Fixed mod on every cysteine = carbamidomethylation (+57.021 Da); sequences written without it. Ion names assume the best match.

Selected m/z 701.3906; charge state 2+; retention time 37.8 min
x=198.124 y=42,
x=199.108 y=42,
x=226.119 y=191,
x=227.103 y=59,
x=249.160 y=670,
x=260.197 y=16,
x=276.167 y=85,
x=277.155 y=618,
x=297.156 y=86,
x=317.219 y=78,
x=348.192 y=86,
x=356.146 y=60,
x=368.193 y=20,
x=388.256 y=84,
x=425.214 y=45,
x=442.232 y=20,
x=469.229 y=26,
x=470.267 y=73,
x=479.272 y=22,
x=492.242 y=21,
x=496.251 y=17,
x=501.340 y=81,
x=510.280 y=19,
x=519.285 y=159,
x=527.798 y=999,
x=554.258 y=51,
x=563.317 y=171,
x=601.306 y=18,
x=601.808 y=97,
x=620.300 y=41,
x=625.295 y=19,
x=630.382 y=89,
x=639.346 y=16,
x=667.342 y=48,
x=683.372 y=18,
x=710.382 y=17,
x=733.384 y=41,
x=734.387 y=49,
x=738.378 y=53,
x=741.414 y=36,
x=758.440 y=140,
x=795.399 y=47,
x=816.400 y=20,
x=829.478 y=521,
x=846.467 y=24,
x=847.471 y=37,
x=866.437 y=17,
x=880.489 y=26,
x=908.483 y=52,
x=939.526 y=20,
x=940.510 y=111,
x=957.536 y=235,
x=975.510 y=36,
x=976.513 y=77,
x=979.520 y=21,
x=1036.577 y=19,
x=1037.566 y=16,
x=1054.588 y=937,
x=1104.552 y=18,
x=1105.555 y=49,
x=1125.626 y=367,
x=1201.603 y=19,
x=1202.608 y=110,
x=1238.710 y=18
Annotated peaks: 260.20 [y(2)+ +LK]; 317.22 [y(3)+ +G]; 388.26 [y(4)+ +A]; 501.34 [y(5)+ +L]; 630.38 [y(6)+ +E]; 758.44 [y(7)+ +Q]; 829.48 [y(8)+ +A]; 957.54 [y(9)+ +Q]; 479.27 [y(9)++]; 1054.59 [y(10)+ +P]; 527.80 [y(10)++]; 1125.63 [y(11)+ +A]; 563.32 [y(11)++]; 1238.71 [y(12)+ +L]; 277.16 [b(2)+ +YL]; 348.19 [b(3)+ +A]; 741.41 [y(7)-NH3+]; 939.53 [y(9)-H2O+]; 940.51 [y(9)-NH3+]; 470.27 [y(9)-H2O++]; 1036.58 [y(10)-H2O+]; 1037.57 [y(10)-NH3+]; 519.29 [y(10)-NH3++]; 249.16 [a(2)+]; 198.12 [int PQ-CO]; 226.12 [int PQ]; 297.16 [int APQ]; 368.19 [int APQA]; 425.21 [int PQAQ]; 442.23 [int AQEL]; 554.26 [int PQAQE]; 667.34 [int PQAQEL]
Matches:
  YLAPQAQELAGLK, almost certain
Modifications: none; Theoretical neutral mass: 1400.7664 Da; Share of listed intensity explained: 83%; Source protein: Lon protease homolog, mitochondrial (PIM1, G0S8D7); Order not fixed by the main ion series: L12-K13
Probable co-eluting peptide: VVPEELLQTDTR (2+), giving 276.17 [y(2)+]; 492.24 [y(4)+]; 620.30 [y(5)+]; 733.38 [y(6)+]; 846.47 [y(7)+]; 975.51 [y(8)+]; 1104.55 [y(9)+]; 1201.60 [y(10)+]

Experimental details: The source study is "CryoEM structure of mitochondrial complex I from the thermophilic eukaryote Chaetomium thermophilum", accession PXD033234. The sample derives from Thermochaetoides thermophila. Conditions of this sample: material: purified mitochondrial complex I. Protease for the digest: trypsin. Mass spectrometer Orbitrap Fusion Lumos, fragmentation HCD.